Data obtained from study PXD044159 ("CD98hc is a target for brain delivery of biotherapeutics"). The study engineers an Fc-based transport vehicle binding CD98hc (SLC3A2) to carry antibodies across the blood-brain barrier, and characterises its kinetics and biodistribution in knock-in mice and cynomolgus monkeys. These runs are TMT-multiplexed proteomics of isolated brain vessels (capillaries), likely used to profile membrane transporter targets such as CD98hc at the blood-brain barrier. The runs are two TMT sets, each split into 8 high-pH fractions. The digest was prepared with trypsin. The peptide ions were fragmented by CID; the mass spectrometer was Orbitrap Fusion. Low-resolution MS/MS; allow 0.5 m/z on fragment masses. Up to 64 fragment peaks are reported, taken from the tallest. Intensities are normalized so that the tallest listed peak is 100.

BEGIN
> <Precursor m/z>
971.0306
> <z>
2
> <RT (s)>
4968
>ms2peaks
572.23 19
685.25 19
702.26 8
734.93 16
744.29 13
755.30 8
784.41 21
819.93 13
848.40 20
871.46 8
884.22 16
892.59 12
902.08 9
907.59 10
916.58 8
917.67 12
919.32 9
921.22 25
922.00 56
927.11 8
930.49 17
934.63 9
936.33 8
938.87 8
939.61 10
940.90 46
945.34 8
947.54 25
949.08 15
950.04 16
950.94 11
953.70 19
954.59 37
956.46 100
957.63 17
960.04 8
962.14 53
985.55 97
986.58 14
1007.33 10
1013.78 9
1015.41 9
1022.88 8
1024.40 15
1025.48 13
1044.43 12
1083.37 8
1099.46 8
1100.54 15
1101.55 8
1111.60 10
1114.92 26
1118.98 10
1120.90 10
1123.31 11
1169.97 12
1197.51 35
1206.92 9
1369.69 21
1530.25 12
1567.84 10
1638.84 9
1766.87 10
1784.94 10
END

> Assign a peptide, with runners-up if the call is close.
[TMT6plex]-MAGVRPDNVAEVVAGAR
Posterior probability: 99%

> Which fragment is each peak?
{"572.23": "y6", "734.93": "b12^2", "744.29": "b5", "784.41": "b13^2", "819.93": "b14^2", "848.40": "b15^2", "871.46": "y9", "956.46": "b7", "957.63": "b7 iso1", "962.14": "p-H2O^2", "985.55": "y10", "986.58": "y10 iso1", "1083.37": "y11-NH3", "1100.54": "y11", "1101.55": "y11 iso1", "1197.51": "y12", "1369.69": "b11", "1567.84": "b13", "1638.84": "b14", "1766.87": "b16"}